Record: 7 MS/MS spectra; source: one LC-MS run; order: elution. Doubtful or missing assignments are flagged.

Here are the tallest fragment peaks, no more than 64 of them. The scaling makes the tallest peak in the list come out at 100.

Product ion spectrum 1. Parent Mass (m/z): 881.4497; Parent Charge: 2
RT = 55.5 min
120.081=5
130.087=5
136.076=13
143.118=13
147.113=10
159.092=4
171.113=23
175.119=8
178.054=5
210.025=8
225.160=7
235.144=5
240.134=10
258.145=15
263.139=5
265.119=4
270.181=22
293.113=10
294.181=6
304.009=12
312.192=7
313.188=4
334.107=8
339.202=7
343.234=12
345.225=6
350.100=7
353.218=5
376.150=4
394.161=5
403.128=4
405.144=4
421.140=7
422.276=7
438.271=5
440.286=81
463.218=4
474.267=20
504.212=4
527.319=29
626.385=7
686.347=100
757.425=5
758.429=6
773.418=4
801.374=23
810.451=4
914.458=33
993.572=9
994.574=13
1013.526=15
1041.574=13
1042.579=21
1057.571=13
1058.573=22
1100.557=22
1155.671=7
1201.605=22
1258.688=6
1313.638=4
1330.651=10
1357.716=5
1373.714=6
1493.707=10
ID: VASMDSIGNLM[+15.9949]VSPPVK with an M+1 precursor
P(correct): 40%
Alternative assignments: VASMDSIGN[+0.9840]LM[+15.9949]VSPPVK (prob. 40%)
Peak assignments, assuming the first:
120.081=5 = n/a
130.087=5 = y1-NH3
136.076=13 = n/a
143.118=13 = a2
147.113=10 = y1
159.092=4 = n/a
171.113=23 = b2
175.119=8 = n/a
178.054=5 = n/a
210.025=8 = n/a
225.160=7 = n/a
235.144=5 = n/a
240.134=10 = b3-H2O
258.145=15 = b3
263.139=5 = n/a
265.119=4 = n/a
270.181=22 = n/a
293.113=10 = n/a
294.181=6 = PPV internal
304.009=12 = n/a
312.192=7 = n/a
313.188=4 = n/a
334.107=8 = SMD internal
339.202=7 = n/a
343.234=12 = y3
345.225=6 = n/a
350.100=7 = n/a
353.218=5 = n/a
376.150=4 = n/a
394.161=5 = n/a
403.128=4 = n/a
405.144=4 = ASMD internal
421.140=7 = SMDS internal
422.276=7 = y4-H2O
438.271=5 = n/a
440.286=81 = y4
463.218=4 = n/a
474.267=20 = n/a
504.212=4 = b5
527.319=29 = y5
626.385=7 = y6
686.347=100 = n/a
757.425=5 = n/a
758.429=6 = n/a
773.418=4 = y7
801.374=23 = n/a
810.451=4 = n/a
914.458=33 = n/a
993.572=9 = y10-CH4SO
994.574=13 = y10-CH4SO M+1
1013.526=15 = n/a
1041.574=13 = n/a
1042.579=21 = n/a
1057.571=13 = y10
1058.573=22 = y10 M+1
1100.557=22 = n/a
1155.671=7 = n/a
1201.605=22 = n/a
1258.688=6 = n/a
1313.638=4 = n/a
1330.651=10 = n/a
1357.716=5 = n/a
1373.714=6 = n/a
1493.707=10 = n/a

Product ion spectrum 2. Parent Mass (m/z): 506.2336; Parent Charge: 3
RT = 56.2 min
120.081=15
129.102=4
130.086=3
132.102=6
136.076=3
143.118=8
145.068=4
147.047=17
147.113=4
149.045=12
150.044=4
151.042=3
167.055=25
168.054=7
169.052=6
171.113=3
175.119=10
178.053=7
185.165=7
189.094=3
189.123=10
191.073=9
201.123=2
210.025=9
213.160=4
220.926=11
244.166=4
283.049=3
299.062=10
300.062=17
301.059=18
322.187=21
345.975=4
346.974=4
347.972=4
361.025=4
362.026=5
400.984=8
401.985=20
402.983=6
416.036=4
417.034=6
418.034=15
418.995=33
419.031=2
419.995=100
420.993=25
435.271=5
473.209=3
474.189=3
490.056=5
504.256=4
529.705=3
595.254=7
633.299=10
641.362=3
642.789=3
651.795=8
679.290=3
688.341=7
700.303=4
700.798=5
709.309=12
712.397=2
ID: VDIIENQVMDFR with a potassium ion in place of a proton (+37.956 Da); the site is not settled
P(correct): 30%
Peak assignments:
120.081=15 = immonium F
129.102=4 = n/a
130.086=3 = n/a
132.102=6 = n/a
136.076=3 = n/a
143.118=8 = n/a
145.068=4 = n/a
147.047=17 = n/a
147.113=4 = n/a
149.045=12 = n/a
150.044=4 = n/a
151.042=3 = n/a
167.055=25 = n/a
168.054=7 = n/a
169.052=6 = n/a
171.113=3 = n/a
175.119=10 = y1
178.053=7 = n/a
185.165=7 = n/a
189.094=3 = n/a
189.123=10 = n/a
191.073=9 = n/a
201.123=2 = n/a
210.025=9 = n/a
213.160=4 = n/a
220.926=11 = n/a
244.166=4 = n/a
283.049=3 = n/a
299.062=10 = n/a
300.062=17 = n/a
301.059=18 = n/a
322.187=21 = y2
345.975=4 = n/a
346.974=4 = n/a
347.972=4 = n/a
361.025=4 = n/a
362.026=5 = n/a
400.984=8 = n/a
401.985=20 = n/a
402.983=6 = n/a
416.036=4 = n/a
417.034=6 = n/a
418.034=15 = n/a
418.995=33 = n/a
419.031=2 = n/a
419.995=100 = n/a
420.993=25 = n/a
435.271=5 = n/a
473.209=3 = y11+++
474.189=3 = n/a
490.056=5 = n/a
504.256=4 = n/a
529.705=3 = y8-H2O++
595.254=7 = y9++
633.299=10 = n/a
641.362=3 = n/a
642.789=3 = y10-H2O++
651.795=8 = y10++
679.290=3 = n/a
688.341=7 = n/a
700.303=4 = y11-H2O++
700.798=5 = y11-NH3++
709.309=12 = y11++
712.397=2 = n/a

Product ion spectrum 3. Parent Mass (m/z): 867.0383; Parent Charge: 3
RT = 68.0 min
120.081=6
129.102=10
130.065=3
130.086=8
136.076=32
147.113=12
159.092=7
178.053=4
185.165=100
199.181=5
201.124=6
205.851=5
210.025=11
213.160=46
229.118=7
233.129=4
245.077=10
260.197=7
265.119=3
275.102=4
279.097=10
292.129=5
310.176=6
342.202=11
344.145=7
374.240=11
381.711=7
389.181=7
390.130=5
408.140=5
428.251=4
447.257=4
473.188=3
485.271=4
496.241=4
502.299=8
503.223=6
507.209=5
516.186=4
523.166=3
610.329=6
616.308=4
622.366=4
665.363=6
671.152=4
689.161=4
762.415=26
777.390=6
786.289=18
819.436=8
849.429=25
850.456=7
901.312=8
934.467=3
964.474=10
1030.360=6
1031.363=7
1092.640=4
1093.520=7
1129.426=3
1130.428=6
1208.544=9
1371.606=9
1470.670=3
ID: LVEYDIDEVVYDEDSPYQNIK plus an iron(III) ion in place of three protons (+52.911 Da), site not determined
P(correct): 90%
Peak assignments:
120.081=6 = n/a
129.102=10 = y1-H2O
130.065=3 = n/a
130.086=8 = y1-NH3
136.076=32 = immonium Y
147.113=12 = y1
159.092=7 = n/a
178.053=4 = n/a
185.165=100 = a2
199.181=5 = n/a
201.124=6 = VE-CO internal
205.851=5 = n/a
210.025=11 = n/a
213.160=46 = b2
229.118=7 = VE internal
233.129=4 = n/a
245.077=10 = DE internal
260.197=7 = y2
265.119=3 = n/a
275.102=4 = n/a
279.097=10 = YD internal
292.129=5 = YQ internal
310.176=6 = n/a
342.202=11 = b3
344.145=7 = DEV internal
374.240=11 = y3
381.711=7 = y6++
389.181=7 = PYQ internal
390.130=5 = YDE-H2O internal
408.140=5 = YDE internal
428.251=4 = n/a
447.257=4 = n/a
473.188=3 = n/a
485.271=4 = y4-NH3
496.241=4 = n/a
502.299=8 = y4
503.223=6 = PYQN internal
507.209=5 = VYDE internal
516.186=4 = n/a
523.166=3 = YDED internal
610.329=6 = n/a
616.308=4 = PYQNI internal
622.366=4 = n/a
665.363=6 = y5
671.152=4 = n/a
689.161=4 = n/a
762.415=26 = y6
777.390=6 = n/a
786.289=18 = b6
819.436=8 = n/a
849.429=25 = n/a
850.456=7 = n/a
901.312=8 = b7
934.467=3 = n/a
964.474=10 = y8
1030.360=6 = b8
1031.363=7 = b8 M+1
1092.640=4 = n/a
1093.520=7 = y9
1129.426=3 = b9
1130.428=6 = n/a
1208.544=9 = y10
1371.606=9 = y11
1470.670=3 = y12

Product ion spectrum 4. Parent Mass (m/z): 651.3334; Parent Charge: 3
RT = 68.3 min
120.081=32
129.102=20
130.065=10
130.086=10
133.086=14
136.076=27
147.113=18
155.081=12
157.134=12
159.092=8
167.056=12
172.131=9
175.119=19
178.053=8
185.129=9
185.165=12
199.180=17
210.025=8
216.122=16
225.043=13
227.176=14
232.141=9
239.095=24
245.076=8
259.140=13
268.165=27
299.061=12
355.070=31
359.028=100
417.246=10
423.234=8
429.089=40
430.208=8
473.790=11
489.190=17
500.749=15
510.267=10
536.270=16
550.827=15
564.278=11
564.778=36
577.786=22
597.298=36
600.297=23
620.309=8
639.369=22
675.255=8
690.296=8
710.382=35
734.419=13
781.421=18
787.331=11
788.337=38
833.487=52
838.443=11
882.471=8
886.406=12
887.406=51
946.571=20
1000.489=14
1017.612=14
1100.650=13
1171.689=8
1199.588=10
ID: no confident match

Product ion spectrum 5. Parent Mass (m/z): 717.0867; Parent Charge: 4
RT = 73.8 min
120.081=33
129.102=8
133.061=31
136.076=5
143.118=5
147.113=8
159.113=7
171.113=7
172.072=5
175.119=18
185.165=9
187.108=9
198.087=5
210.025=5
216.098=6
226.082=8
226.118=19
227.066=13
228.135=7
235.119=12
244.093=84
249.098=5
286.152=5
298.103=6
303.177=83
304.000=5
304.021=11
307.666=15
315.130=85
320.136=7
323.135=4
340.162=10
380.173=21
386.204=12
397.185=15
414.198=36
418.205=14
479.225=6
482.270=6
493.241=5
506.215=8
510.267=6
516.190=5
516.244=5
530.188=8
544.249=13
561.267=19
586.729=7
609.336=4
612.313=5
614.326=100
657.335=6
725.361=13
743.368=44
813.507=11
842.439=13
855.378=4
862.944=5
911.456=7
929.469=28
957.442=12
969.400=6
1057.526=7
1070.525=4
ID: DQAVFPQNGLVVSSVDVQSVEPVDQR and an iron(III) ion in place of three protons (+52.911 Da), position not fixed by the fragments
P(correct): 90%
Peak assignments:
120.081=33 = immonium F
129.102=8 = n/a
133.061=31 = n/a
136.076=5 = n/a
143.118=5 = AV-CO internal
147.113=8 = n/a
159.113=7 = VS-CO internal
171.113=7 = AV internal
172.072=5 = NG internal
175.119=18 = y1
185.165=9 = n/a
187.108=9 = VS internal
198.087=5 = n/a
210.025=5 = n/a
216.098=6 = a2
226.082=8 = b2-H2O
226.118=19 = PQ internal
227.066=13 = b2-NH3
228.135=7 = VQ internal
235.119=12 = n/a
244.093=84 = b2
249.098=5 = n/a
286.152=5 = y2-NH3
298.103=6 = b3-NH3
303.177=83 = y2
304.000=5 = n/a
304.021=11 = n/a
307.666=15 = y5++
315.130=85 = b3
320.136=7 = n/a
323.135=4 = n/a
340.162=10 = PQN internal
380.173=21 = n/a
386.204=12 = a4
397.185=15 = PQNG internal
414.198=36 = b4
418.205=14 = y3
479.225=6 = n/a
482.270=6 = n/a
493.241=5 = n/a
506.215=8 = n/a
510.267=6 = PQNGL internal
516.190=5 = n/a
516.244=5 = n/a
530.188=8 = n/a
544.249=13 = n/a
561.267=19 = b5
586.729=7 = n/a
609.336=4 = PQNGLV internal
612.313=5 = n/a
614.326=100 = y5
657.335=6 = n/a
725.361=13 = y6-H2O
743.368=44 = y6
813.507=11 = n/a
842.439=13 = y7
855.378=4 = n/a
862.944=5 = n/a
911.456=7 = y8-H2O
929.469=28 = y8
957.442=12 = b9
969.400=6 = n/a
1057.526=7 = y9
1070.525=4 = b10

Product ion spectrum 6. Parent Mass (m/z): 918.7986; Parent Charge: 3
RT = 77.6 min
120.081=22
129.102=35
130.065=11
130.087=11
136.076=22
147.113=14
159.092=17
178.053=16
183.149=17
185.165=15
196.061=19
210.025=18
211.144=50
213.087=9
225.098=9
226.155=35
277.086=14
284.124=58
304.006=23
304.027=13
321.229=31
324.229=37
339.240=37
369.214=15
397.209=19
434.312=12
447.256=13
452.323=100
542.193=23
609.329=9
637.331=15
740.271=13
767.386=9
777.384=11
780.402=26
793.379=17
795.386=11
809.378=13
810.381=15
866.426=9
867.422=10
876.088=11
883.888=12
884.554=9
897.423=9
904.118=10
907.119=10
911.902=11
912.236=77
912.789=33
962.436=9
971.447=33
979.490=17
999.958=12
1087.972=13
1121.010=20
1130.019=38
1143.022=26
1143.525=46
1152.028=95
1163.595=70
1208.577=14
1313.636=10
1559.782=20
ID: KPLLPYTPGSDVAGVIEAVGDNASAFK with a potassium ion in place of a proton (+37.956 Da) (unlocalised)
P(correct): 40%
Peak assignments:
120.081=22 = immonium F
129.102=35 = y1-H2O
130.065=11 = n/a
130.087=11 = y1-NH3
136.076=22 = immonium Y
147.113=14 = y1
159.092=17 = n/a
178.053=16 = n/a
183.149=17 = PL-CO internal
185.165=15 = n/a
196.061=19 = n/a
210.025=18 = n/a
211.144=50 = PL internal
213.087=9 = n/a
225.098=9 = n/a
226.155=35 = b2
277.086=14 = n/a
284.124=58 = n/a
304.006=23 = n/a
304.027=13 = n/a
321.229=31 = b3-H2O
324.229=37 = PLL internal
339.240=37 = b3
369.214=15 = n/a
397.209=19 = n/a
434.312=12 = b4-H2O
447.256=13 = b8-NH3++
452.323=100 = b4
542.193=23 = n/a
609.329=9 = n/a
637.331=15 = y6
740.271=13 = n/a
767.386=9 = b15++
777.384=11 = n/a
780.402=26 = n/a
793.379=17 = n/a
795.386=11 = n/a
809.378=13 = y8
810.381=15 = n/a
866.426=9 = n/a
867.422=10 = n/a
876.088=11 = n/a
883.888=12 = n/a
884.554=9 = n/a
897.423=9 = n/a
904.118=10 = n/a
907.119=10 = n/a
911.902=11 = n/a
912.236=77 = n/a
912.789=33 = parent-H2O+++
962.436=9 = y20-H2O++
971.447=33 = y20++
979.490=17 = y10
999.958=12 = n/a
1087.972=13 = n/a
1121.010=20 = n/a
1130.019=38 = n/a
1143.022=26 = y23-H2O++
1143.525=46 = y23-NH3++
1152.028=95 = y23++
1163.595=70 = n/a
1208.577=14 = y24++
1313.636=10 = y26++
1559.782=20 = n/a

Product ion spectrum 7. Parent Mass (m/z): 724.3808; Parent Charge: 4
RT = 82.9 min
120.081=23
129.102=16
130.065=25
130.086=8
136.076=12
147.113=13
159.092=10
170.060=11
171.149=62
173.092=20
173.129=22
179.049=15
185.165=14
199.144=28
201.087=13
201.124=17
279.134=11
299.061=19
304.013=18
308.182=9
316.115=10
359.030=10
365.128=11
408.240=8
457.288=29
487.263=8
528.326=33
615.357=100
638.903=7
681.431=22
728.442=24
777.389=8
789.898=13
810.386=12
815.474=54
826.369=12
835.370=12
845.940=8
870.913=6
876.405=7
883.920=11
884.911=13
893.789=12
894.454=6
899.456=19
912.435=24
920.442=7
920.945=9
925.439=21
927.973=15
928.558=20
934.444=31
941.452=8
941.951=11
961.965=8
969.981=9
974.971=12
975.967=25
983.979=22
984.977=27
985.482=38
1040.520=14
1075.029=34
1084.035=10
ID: VVFGPELVSLGPEEQFTVLSLSAGRPK, carrying a calcium ion in place of two protons (+37.947 Da) at an undetermined site
P(correct): 40%
Peak assignments:
120.081=23 = immonium F
129.102=16 = y1-H2O
130.065=25 = n/a
130.086=8 = y1-NH3
136.076=12 = n/a
147.113=13 = y1
159.092=10 = n/a
170.060=11 = n/a
171.149=62 = a2
173.092=20 = n/a
173.129=22 = n/a
179.049=15 = n/a
185.165=14 = n/a
199.144=28 = b2
201.087=13 = n/a
201.124=17 = n/a
279.134=11 = n/a
299.061=19 = n/a
304.013=18 = n/a
308.182=9 = y6++
316.115=10 = n/a
359.030=10 = n/a
365.128=11 = n/a
408.240=8 = y8++
457.288=29 = y4
487.263=8 = n/a
528.326=33 = y5
615.357=100 = y6
638.903=7 = n/a
681.431=22 = n/a
728.442=24 = y7
777.389=8 = n/a
789.898=13 = n/a
810.386=12 = n/a
815.474=54 = y8
826.369=12 = n/a
835.370=12 = n/a
845.940=8 = n/a
870.913=6 = n/a
876.405=7 = n/a
883.920=11 = n/a
884.911=13 = n/a
893.789=12 = n/a
894.454=6 = n/a
899.456=19 = y25+++
912.435=24 = n/a
920.442=7 = n/a
920.945=9 = n/a
925.439=21 = n/a
927.973=15 = n/a
928.558=20 = y9
934.444=31 = n/a
941.452=8 = n/a
941.951=11 = n/a
961.965=8 = n/a
969.981=9 = n/a
974.971=12 = n/a
975.967=25 = n/a
983.979=22 = n/a
984.977=27 = n/a
985.482=38 = n/a
1040.520=14 = n/a
1075.029=34 = n/a
1084.035=10 = n/a

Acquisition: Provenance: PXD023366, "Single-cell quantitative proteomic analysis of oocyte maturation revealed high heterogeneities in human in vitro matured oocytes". This one is from Homo sapiens. Digest: trypsin. Peptides were fragmented with HCD and the spectra were recorded on Q Exactive HF.